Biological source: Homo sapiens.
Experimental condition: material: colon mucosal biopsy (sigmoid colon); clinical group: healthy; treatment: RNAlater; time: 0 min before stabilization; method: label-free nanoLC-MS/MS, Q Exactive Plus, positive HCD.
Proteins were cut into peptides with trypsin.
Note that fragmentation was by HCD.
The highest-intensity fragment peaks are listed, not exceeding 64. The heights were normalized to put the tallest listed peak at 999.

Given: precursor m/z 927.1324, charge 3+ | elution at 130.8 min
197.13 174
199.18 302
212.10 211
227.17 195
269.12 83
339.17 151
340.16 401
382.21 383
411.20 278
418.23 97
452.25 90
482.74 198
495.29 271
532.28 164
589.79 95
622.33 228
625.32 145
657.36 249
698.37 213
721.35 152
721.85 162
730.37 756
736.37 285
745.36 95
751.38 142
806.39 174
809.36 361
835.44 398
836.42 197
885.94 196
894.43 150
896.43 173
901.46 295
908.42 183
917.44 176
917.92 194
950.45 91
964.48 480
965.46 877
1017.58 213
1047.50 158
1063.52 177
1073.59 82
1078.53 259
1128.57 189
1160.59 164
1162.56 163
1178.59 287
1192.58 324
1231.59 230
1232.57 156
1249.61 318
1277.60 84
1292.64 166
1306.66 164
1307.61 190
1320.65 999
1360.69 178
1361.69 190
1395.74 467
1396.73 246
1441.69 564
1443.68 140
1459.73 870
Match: HLGNTVNVEVDAAPGLNLGVIM[+15.9949]NEMR (prob. 60%); or HLGNTVNVEVDAAPGLNLGVIMNEM[+15.9949]R (prob. 35%)
The doubt is over which residue is modified.
Taxon: Homo sapiens
Observed mass: 2778.375 Da
Assignments (best match):
internal PGLN 382.21
b8^2 418.23
b9^2 482.74
internal PGLNL 495.29
b10^2 532.28
b11^2 589.79
b6 622.33
b12^2 625.32
y13-64^2 698.37
y13-17^2 721.85
y13^2 730.37
b7 736.37
y6-64 745.36
y6 809.36
b8 835.44
y8-64 901.46
y7 908.42
b9 964.48
y8 965.46
y9 1078.53
b11-18 1160.59
b11 1178.59
y10 1192.58
b12-18 1231.59
b12-17 1232.57
b12 1249.61
b13 1320.65
y13-64 1395.74
y13 1459.73